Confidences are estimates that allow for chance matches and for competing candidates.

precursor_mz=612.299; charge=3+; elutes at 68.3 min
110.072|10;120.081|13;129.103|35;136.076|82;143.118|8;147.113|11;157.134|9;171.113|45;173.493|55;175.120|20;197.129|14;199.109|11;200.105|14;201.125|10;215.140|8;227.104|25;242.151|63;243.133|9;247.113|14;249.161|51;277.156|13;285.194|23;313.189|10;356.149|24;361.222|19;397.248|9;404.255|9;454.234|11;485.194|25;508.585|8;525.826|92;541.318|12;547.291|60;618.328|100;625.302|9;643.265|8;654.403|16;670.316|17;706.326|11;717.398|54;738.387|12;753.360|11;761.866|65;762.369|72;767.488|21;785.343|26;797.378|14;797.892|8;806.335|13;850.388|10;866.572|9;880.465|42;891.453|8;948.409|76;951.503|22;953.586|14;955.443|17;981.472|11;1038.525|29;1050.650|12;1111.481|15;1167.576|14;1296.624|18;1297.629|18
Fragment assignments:
175.120	y1 +R
361.222	y2 +K[Carboxymethyl]
547.291	y4 +GE
618.328	y5 +A
717.398	y6 +V
880.465	y7 +Y
951.503	y8 +A
1038.525	y9 +S
1167.576	y10 +E
1296.624	y11 +E
761.866	y13 2+ +PE
171.113	b2 +LG
242.151	b3 +A
313.189	b4 +A
797.378	b8
955.443	b10 +SA
753.360	y13-NH3 2+
143.118	a2
285.194	a4
199.109	int(PE-CO)
200.105	int(GAA)
227.104	int(PE)
356.149	int(PEE)
485.194	int(PEEE)
643.265	int(PEEESA)
136.076	imm. Y
762.369	y13 2+ iso1
1297.629	y11 iso1
Interpretation: LGAAPEEESAYVAGEK[Carboxymethyl]R
Confidence: 0.75
Other possibilities: something unlisted (0.25)
Measured neutral mass: 1833.875 Da

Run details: The sample material stems from Homo sapiens. The protein sample was treated with trypsin for digestion. Instrument = Orbitrap Fusion.